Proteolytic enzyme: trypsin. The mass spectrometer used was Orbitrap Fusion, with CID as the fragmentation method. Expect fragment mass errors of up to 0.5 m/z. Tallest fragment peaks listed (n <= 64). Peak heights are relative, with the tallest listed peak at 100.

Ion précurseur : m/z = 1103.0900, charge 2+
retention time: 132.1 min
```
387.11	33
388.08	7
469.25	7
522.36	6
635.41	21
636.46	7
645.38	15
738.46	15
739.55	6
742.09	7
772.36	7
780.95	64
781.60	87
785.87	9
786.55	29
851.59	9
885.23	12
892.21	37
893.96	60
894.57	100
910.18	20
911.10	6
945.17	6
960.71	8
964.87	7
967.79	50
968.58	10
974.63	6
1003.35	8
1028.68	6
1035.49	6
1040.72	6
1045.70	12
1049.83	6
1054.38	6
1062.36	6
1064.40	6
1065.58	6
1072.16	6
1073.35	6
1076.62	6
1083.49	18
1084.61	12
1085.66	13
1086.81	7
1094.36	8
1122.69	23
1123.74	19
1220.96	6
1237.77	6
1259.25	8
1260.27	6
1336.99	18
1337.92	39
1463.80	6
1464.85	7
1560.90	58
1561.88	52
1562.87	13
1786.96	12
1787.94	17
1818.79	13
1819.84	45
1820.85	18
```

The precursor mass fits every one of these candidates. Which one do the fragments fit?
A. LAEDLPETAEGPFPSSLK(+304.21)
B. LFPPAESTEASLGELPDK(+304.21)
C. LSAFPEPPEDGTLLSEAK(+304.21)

Choice C (LSAFPEPPEDGTLLSEAK(+304.21)).

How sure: 0.99
Peak identities:
- 780.95: y12(2+)
- 893.96: y14(2+)
- 1560.90: y12
- 1561.88: y12 iso1
- 967.79: y15(2+)
- 1122.69: y8
- 1123.74: y8 iso1
- 1083.49: b10
- 645.38: b6
- 738.46: y4
- 1786.96: y14
- 1084.61: b10 iso1
- 885.23: y14-H2O(2+)
- 851.59: y5
- 1003.35: y16(2+)
- 522.36: y2
- 1237.77: y9
- 739.55: y4 iso1
- 1463.80: y11